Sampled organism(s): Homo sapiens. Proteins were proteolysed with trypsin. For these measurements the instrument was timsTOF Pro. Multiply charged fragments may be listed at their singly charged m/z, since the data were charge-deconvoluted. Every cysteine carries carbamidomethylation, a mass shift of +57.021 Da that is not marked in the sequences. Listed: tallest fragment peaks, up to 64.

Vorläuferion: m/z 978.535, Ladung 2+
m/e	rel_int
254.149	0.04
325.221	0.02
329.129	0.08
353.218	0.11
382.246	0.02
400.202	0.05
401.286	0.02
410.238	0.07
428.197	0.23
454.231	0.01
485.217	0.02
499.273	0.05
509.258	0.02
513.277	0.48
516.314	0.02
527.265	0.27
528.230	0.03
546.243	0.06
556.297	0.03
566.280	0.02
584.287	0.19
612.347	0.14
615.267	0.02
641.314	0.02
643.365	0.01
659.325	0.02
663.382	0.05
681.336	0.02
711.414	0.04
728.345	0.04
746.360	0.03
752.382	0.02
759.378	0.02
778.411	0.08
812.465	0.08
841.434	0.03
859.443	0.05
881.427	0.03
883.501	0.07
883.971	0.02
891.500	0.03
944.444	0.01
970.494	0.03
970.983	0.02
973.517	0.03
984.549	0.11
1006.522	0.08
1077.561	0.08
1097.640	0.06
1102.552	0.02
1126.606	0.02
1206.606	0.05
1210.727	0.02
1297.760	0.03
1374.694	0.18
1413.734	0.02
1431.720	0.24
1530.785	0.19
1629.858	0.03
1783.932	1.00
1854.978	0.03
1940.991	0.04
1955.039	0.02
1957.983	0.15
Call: ISETDLSLLTATVVPPSGR
Certainty: 0.99
Modifications: none
Chemical formula: C85H146N22O30
Theoretical neutral mass: 1955.0575 Da
Cleavages seen: 10 of 18
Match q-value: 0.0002
Protein match: Filamin-A (FLNA, P21333)
Location: 1975-1993
Neutral mass: 1955.055 Da
Termini: one end was not made by the enzyme
Residues whose order the peaks leave open: I1-D5, P15-R19
Peak assignments:
- 513.277: y5
- 528.230: b5-18
- 546.243: b5
- 612.347: y6
- 641.314: b6-18
- 659.325: b6
- 711.414: y7
- 728.345: b7-18
- 746.360: b7
- 812.465: y8
- 841.434: b8-18
- 859.443: b8
- 883.501: y9
- 984.549: y10
- 1097.640: y11
- 1126.606: b11-18
- 1210.727: y12
- 1297.760: y13